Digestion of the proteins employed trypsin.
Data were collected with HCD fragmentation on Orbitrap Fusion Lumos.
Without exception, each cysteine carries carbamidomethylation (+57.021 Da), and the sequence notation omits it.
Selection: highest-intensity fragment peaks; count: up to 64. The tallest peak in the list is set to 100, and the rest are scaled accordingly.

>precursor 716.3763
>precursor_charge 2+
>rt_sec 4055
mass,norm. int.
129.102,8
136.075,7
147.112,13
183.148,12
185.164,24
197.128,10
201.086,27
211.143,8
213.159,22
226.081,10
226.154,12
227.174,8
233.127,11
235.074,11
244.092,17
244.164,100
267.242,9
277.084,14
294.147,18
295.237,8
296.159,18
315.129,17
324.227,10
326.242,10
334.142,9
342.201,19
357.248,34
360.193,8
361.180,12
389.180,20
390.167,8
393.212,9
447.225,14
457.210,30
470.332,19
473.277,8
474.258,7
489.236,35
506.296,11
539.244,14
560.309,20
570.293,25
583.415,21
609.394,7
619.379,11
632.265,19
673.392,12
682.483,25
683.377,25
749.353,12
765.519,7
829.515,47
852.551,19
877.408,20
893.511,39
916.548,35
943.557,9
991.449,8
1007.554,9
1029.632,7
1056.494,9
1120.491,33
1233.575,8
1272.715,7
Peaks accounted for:
129.102: y1-H2O
136.075: imm Y
147.112: y1
197.128: a2
294.147: y2
296.159: b3
393.212: y3-CH4SO
457.210: y3
506.296: y4-CH4SO
539.244: b5
570.293: y4
619.379: y5-CH4SO
683.377: y5
829.515: y7-CH4SO
893.511: y7
943.557: y8-CH4SO
1007.554: y8
Match: [-17.0265]-QIAENPILLYM[+15.9949]K
P(correct): 99%
Lower-ranked matches: none
PTMs: cyclisation to pyroglutamate on the N-terminus and oxidation on M11
Calculated mass: 1430.7479 Da
Precursor error: -6.9 ppm
Share of listed intensity explained: 28%
Order not shown by the fragments: Q1-A3, P6-I7